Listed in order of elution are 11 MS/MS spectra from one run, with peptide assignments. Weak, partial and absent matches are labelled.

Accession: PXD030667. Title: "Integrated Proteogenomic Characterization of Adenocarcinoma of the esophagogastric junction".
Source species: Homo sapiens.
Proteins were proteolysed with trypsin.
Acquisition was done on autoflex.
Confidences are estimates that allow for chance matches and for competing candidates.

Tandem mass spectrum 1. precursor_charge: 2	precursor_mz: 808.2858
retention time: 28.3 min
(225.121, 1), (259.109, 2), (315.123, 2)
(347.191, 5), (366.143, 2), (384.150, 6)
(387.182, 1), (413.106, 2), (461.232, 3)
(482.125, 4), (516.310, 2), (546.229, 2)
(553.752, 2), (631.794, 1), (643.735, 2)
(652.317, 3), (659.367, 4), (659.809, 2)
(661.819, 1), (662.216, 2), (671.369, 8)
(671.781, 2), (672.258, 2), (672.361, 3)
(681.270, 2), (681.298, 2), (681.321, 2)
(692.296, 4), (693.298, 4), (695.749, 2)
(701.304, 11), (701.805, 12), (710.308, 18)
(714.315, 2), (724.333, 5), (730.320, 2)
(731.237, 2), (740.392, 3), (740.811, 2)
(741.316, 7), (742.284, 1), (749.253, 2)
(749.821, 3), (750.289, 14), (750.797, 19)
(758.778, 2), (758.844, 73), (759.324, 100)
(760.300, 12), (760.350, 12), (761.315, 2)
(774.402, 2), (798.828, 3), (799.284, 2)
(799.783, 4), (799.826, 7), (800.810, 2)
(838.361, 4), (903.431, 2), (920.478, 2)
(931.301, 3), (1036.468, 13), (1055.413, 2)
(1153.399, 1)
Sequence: SS[+79.9663]TGS[+79.9663]PTS[+79.9663]PLNAEK (confidence 0.40) or S[+79.9663]STGS[+79.9663]PTS[+79.9663]PLNAEK (confidence 0.35) or SST[+79.9663]GS[+79.9663]PTS[+79.9663]PLNAEK (confidence 0.10) or anything else (confidence 0.15)
Too few site-determining ions to place the modification firmly.
Protein's organism: Homo sapiens
Observed mass: 1614.557 Da
Explained peaks, taking the likeliest candidate: 347.191 y3, 461.232 y4, 671.369 y6, 838.361 y7, 1036.468 y9, 681.270 y12(2+), 413.106 b4, 740.392 y7-H3PO4, 672.258 y12-H2O(2+), 482.125 b5-H3PO4, 799.284 parent-H2O(2+)

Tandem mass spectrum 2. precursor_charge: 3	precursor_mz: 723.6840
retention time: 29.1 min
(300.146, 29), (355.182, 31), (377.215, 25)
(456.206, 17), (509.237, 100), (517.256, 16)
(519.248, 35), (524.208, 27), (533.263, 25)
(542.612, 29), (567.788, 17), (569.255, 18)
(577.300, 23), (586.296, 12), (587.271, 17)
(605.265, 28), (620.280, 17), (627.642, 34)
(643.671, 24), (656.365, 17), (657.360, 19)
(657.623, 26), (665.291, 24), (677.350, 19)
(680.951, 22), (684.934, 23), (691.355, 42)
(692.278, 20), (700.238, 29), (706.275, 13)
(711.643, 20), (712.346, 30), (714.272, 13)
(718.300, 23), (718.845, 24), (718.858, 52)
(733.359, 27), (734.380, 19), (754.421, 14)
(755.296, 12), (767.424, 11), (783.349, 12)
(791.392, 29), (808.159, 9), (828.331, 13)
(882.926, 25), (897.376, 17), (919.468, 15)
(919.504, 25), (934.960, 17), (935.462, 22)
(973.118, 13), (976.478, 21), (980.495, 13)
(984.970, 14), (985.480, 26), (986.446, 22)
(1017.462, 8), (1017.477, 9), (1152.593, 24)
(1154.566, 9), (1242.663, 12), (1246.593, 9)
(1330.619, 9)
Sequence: LSTSESKPPPQPS[+79.9663]PPTSPVR (confidence 0.40) or anything else (confidence 0.60)
Observed mass: 2168.030 Da
Explained peaks: 656.365 y6, 377.215 y7(2+), 1017.477 y9, 509.237 y9(2+), 718.845 y13(2+), 984.970 y18(2+), 605.265 b6, 733.359 b7, 1152.593 b11, 919.504 y9-H3PO4, 976.478 y18-NH3(2+), 587.271 b6-H2O, 567.788 b11-H2O(2+), 985.480 y18(2+) 13C

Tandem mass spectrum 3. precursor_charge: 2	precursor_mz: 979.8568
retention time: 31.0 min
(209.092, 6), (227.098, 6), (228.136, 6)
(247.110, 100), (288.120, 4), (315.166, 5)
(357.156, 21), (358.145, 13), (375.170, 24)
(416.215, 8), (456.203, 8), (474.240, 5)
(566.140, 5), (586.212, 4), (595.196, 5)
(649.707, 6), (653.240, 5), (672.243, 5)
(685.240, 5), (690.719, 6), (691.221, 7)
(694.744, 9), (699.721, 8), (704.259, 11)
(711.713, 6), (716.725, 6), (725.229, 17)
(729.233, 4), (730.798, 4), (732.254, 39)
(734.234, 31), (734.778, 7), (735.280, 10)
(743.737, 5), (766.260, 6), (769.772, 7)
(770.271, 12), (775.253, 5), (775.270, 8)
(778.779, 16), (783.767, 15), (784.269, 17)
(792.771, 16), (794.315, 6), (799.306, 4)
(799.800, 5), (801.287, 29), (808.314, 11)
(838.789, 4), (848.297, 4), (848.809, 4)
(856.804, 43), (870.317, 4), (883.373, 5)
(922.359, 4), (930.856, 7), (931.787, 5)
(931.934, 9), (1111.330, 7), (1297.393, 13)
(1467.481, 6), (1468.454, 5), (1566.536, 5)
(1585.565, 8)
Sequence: YGGDSDHPS[+79.9663]DGETSVQPM (confidence 0.90)
Modified residues: phosphorylation on S9
Elemental formula: C76H112N21O36PS
Protein's organism: Homo sapiens
Observed mass: 1957.699 Da
Explained peaks: 247.110 y2, 375.170 y3, 474.240 y4, 595.196 b6, 732.254 b7, 1111.330 b10, 1297.393 b12, 699.721 b13(2+), 792.771 b15(2+), 856.804 b16(2+), 357.156 y3-H2O, 358.145 y3-NH3, 775.270 y14-NH3(2+), 690.719 b13-H2O(2+), 734.234 b14-H2O(2+), 1566.536 b15-H2O, 783.767 b15-H2O(2+), 848.297 b16-NH3(2+), 704.259 a7, 930.856 parent-H3PO4(2+), 288.120 internal-GET, 315.166 internal-SVQ, 416.215 internal-TSVQ, 691.221 b13-H2O(2+) 13C, 784.269 b15-H2O(2+) 13C

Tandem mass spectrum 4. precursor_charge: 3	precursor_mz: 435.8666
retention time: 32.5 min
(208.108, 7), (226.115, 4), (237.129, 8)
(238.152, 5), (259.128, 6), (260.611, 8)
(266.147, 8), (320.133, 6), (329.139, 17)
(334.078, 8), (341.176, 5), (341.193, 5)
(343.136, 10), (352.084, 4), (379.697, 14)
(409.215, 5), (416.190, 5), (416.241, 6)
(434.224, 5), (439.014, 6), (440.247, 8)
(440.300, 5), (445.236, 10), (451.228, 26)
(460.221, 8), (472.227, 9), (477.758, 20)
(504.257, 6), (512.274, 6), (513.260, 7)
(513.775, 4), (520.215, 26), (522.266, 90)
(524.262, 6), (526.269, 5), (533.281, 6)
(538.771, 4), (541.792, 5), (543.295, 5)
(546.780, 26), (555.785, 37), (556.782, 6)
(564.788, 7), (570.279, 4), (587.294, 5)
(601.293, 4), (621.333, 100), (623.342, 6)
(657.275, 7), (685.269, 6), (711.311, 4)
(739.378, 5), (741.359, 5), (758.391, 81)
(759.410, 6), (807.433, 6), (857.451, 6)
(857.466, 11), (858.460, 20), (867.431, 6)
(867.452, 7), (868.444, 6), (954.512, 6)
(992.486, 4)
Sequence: PSS[+79.9663]PVHVAFER (confidence 0.80) or PS[+79.9663]SPVHVAFER (confidence 0.20)
Too few site-determining ions to place the modification firmly.
Protein's organism: Homo sapiens
Observed mass: 1304.578 Da
Explained peaks, taking the likeliest candidate: 451.228 y3, 226.115 y3(2+), 522.266 y4, 621.333 y5, 758.391 y6, 379.697 y6(2+), 857.466 y7, 954.512 y8, 477.758 y8(2+), 352.084 b3, 685.269 b6, 343.136 b6(2+), 504.257 y4-H2O, 741.359 y6-NH3, 512.274 y9-H3PO4(2+), 555.785 y10-H3PO4(2+), 334.078 b3-H2O, 587.294 b6-H3PO4, 657.275 a6

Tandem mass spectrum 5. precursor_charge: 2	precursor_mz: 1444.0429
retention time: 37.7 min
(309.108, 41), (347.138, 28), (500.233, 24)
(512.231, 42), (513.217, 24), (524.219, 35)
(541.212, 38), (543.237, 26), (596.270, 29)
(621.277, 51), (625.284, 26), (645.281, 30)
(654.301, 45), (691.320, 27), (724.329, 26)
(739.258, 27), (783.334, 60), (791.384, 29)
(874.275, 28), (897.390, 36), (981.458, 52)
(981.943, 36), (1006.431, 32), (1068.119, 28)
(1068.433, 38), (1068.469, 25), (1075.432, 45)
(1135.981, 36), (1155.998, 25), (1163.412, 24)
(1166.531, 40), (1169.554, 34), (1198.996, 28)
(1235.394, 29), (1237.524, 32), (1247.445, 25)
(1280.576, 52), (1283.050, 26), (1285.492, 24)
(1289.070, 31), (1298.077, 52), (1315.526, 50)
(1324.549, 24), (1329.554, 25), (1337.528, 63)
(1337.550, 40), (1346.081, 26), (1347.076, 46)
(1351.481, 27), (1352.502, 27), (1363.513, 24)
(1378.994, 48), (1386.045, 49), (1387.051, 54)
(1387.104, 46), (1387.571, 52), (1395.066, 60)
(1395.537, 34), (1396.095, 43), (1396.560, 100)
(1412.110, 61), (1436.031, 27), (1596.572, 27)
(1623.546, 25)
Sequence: none found
Observed mass: 2886.071 Da

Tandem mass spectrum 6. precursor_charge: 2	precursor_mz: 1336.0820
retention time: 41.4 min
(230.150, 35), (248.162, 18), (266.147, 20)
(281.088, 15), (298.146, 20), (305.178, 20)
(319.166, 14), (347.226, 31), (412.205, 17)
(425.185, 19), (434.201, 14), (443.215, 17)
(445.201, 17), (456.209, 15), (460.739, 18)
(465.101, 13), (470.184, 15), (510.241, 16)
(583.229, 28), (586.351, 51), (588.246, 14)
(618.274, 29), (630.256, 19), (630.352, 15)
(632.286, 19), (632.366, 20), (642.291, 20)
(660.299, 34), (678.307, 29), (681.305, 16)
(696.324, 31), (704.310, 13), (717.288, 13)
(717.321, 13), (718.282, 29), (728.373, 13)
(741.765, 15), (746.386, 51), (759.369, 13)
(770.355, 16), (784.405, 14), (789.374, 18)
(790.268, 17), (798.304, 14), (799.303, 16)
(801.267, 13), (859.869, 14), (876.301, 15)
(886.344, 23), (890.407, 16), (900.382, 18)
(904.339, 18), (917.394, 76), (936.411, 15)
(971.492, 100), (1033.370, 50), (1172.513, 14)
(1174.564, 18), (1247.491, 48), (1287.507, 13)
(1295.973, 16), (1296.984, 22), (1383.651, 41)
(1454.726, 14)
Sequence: S[+79.9663]ISSSSFGAEPSAPGGGGSPGAC[+57.0215]PALGTK (confidence 0.70) or SISSSS[+79.9663]FGAEPSAPGGGGSPGAC[+57.0215]PALGTK (confidence 0.05) or anything else (confidence 0.25)
Too few site-determining ions to place the modification firmly.
Observed mass: 2670.149 Da
Explained peaks, taking the likeliest candidate: 248.162 y2, 305.178 y3, 586.351 y6, 746.386 y7, 971.492 y10, 1383.651 y16, 1454.726 y17, 281.088 b2, 904.339 b9, 1033.370 b10, 230.150 y2-H2O, 728.373 y7-H2O, 678.307 b7-H3PO4, 886.344 b9-H2O

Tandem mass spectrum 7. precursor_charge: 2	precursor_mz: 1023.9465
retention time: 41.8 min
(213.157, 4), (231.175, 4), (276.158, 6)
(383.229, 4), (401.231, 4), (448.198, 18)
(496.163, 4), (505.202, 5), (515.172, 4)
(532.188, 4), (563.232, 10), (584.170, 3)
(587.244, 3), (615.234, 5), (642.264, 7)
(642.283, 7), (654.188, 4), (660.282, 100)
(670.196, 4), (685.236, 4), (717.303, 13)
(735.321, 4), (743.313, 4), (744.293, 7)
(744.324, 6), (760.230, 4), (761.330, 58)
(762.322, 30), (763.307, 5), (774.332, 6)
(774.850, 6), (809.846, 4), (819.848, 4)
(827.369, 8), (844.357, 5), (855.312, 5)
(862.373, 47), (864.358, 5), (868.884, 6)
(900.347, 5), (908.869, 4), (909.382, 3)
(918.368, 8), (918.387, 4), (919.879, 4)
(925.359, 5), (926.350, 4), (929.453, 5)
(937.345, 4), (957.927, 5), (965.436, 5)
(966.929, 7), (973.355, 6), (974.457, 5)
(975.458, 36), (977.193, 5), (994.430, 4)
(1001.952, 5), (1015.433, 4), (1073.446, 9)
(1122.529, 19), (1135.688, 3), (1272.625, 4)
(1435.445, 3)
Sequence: LVTSNS[+79.9663]DQFLTTPDGDEK (confidence 0.90) or LVTS[+79.9663]NSDQFLTTPDGDEK (confidence 0.05)
Too few site-determining ions to place the modification firmly.
Modified residues: phosphorylation on S6
Elemental formula: C83H132N21O37P
Protein's organism: Homo sapiens
Observed mass: 2045.878 Da
Explained peaks, taking the likeliest candidate: 276.158 y2, 448.198 y4, 563.232 y5, 660.282 y6, 761.330 y7, 862.373 y8, 975.458 y9, 1122.529 y10, 213.157 b2, 925.359 b8, 642.264 y6-H2O, 743.313 y7-H2O, 744.293 y7-NH3, 844.357 y8-H2O, 774.850 y14-H3PO4(2+), 868.884 y16-H3PO4(2+), 908.869 y16-H2O(2+), 383.229 b4-H2O, 974.457 b9-H3PO4, 1015.433 parent-NH3(2+)

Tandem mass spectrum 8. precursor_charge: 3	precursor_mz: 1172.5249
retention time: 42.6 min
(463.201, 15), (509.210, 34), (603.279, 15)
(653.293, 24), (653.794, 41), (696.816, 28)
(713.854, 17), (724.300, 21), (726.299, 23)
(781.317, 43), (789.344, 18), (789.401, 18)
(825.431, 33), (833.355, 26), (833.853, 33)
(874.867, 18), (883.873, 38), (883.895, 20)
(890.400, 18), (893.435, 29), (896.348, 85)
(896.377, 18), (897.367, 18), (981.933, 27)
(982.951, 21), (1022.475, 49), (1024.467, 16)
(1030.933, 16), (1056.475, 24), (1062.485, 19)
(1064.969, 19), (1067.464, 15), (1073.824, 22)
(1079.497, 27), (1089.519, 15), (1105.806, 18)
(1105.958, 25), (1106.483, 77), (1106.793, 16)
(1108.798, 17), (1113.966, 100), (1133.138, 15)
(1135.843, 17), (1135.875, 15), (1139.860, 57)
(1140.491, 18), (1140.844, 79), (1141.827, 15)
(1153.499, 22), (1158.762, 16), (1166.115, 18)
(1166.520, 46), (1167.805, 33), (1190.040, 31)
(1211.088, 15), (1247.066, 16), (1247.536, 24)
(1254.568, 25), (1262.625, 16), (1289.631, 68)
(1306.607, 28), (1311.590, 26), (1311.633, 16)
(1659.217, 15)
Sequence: VTPTEEHVEGPLPS[+79.9663]PVTNGTSPAQLN[+0.9840]GGSAC[+57.0215]SSR at M+1 (confidence 0.90)
Modified residues: phosphorylation on S14, deamidation on N26 and carbamidomethylation on C31
Elemental formula: C142H229N42O58PS
Protein's organism: Homo sapiens
Observed mass: 3514.553 Da (M+1 peak)
Explained peaks: 509.210 y4, 724.300 y7, 781.317 y8, 896.348 y9, 653.293 y13(2+), 696.816 y14(2+), 1247.066 y25(2+), 1311.590 y26(2+), 893.435 b8, 1022.475 b9, 1079.497 b10, 1289.631 b12, 982.951 b18(2+), 874.867 y18-NH3(2+), 1166.520 parent-NH3(3+), 653.794 y13(2+) 13C

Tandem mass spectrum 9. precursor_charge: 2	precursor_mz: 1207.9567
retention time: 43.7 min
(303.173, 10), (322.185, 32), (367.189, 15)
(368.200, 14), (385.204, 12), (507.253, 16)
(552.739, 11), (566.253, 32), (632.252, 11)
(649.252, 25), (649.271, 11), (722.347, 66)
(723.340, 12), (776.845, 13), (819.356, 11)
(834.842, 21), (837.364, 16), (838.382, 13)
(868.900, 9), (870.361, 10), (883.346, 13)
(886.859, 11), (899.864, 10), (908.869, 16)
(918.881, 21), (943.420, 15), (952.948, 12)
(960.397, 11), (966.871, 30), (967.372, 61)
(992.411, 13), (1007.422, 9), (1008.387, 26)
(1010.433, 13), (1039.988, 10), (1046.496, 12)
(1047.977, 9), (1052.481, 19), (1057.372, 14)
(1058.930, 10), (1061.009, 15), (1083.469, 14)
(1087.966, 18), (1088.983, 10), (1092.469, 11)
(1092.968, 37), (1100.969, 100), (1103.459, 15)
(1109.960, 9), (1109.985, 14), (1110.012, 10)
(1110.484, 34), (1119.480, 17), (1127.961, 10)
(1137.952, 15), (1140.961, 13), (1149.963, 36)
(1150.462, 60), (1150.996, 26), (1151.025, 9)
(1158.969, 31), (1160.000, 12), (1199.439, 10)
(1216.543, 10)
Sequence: LSTT[+79.9663]PS[+79.9663]PTSS[+79.9663]LHEDGVEDFR (confidence 0.40) or LSTT[+79.9663]PS[+79.9663]PTS[+79.9663]SLHEDGVEDFR (confidence 0.20) or LSTT[+79.9663]PS[+79.9663]PT[+79.9663]SSLHEDGVEDFR (confidence 0.15) or anything else (confidence 0.25)
Too few site-determining ions to place the modification firmly.
Observed mass: 2413.899 Da
Explained peaks, taking the likeliest candidate: 322.185 y2, 566.253 y4, 722.347 y6, 837.364 y7, 1103.459 y9, 1216.543 y10, 834.842 y14(2+), 966.871 y16(2+), 1057.372 y17(2+), 819.356 y7-H2O, 1008.387 y17-H3PO4(2+), 1058.930 y18-H3PO4(2+), 385.204 b4-H3PO4, 649.252 b6-H3PO4, 1158.969 parent-H3PO4(2+), 1199.439 parent-NH3(2+), 967.372 y16(2+) 13C

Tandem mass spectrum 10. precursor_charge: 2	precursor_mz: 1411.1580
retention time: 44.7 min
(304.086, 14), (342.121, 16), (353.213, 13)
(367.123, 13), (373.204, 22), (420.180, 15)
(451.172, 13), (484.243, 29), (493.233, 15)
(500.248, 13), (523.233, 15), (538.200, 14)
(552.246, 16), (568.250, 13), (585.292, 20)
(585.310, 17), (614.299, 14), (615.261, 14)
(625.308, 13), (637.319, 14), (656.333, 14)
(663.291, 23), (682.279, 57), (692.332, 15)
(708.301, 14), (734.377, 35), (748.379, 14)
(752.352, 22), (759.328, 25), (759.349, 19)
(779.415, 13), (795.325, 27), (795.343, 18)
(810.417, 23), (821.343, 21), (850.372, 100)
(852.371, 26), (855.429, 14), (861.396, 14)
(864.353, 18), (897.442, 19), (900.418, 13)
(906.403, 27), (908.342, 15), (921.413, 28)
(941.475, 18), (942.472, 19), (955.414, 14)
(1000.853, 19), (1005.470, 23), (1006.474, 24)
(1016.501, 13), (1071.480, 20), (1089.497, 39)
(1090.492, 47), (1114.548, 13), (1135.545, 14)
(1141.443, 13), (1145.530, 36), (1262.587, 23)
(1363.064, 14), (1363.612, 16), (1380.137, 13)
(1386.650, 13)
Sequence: PISADQM[+15.9949]FVSAPVNSTAPAAPAPSSS[+79.9663]PK (confidence 0.60) or PISADQM[+15.9949]FVSAPVNSTAPAAPAPSS[+79.9663]SPK (confidence 0.20) or PISADQM[+15.9949]FVSAPVNSTAPAAPAPS[+79.9663]SSPK (confidence 0.05)
Too few site-determining ions to place the modification firmly.
Protein's organism: Homo sapiens
Observed mass: 2820.301 Da
Explained peaks, taking the likeliest candidate: 682.279 y6, 850.372 y8, 921.413 y9, 1089.497 y11, 1262.587 y25(2+), 484.243 b5, 759.328 b7, 906.403 b8, 1005.470 b9, 1071.480 y11-H2O, 900.418 y19-NH3(2+), 941.475 b9-CH4SO, 1145.530 b11-H2O, 538.200 internal-DQM[+15.9949]F, 942.472 b9-CH4SO 13C, 1006.474 b9 13C, 1090.492 y11 13C

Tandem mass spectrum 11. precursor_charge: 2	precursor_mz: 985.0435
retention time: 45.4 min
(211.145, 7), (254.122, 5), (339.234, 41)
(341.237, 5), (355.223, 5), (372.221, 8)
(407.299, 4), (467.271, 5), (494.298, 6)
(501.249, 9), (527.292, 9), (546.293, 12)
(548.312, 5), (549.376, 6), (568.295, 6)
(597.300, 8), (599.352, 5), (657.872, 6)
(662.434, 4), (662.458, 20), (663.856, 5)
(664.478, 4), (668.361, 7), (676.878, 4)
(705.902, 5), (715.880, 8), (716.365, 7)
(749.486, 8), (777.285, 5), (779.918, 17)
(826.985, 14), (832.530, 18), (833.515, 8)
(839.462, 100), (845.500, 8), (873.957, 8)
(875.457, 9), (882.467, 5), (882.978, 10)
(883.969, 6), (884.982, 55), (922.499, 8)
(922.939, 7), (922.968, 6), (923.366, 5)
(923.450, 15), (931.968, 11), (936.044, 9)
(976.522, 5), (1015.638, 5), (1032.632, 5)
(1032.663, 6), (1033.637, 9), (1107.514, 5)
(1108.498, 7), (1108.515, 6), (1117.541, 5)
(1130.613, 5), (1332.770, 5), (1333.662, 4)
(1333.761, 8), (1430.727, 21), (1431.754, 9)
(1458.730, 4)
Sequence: TVPIKPLIST[+79.9663]PPVSSQPK (confidence 0.75) or TVPIKPLIS[+79.9663]TPPVSSQPK (confidence 0.20)
Too few site-determining ions to place the modification firmly.
Protein's organism: Homo sapiens
Observed mass: 1968.072 Da
Explained peaks, taking the likeliest candidate: 372.221 y3, 546.293 y5, 839.462 y8, 1107.514 y10, 1333.662 y12, 1430.727 y13, 715.880 y13(2+), 779.918 y14(2+), 884.982 y16(2+), 749.486 b7, 1130.613 b10, 922.499 y9-H3PO4, 1332.770 y13-H3PO4, 1032.632 b10-H3PO4, 936.044 parent-H3PO4(2+), 976.522 parent-NH3(2+), 211.145 internal-PI, 549.376 internal-PIKPL, 662.458 internal-PIKPLI, 1108.515 y10 13C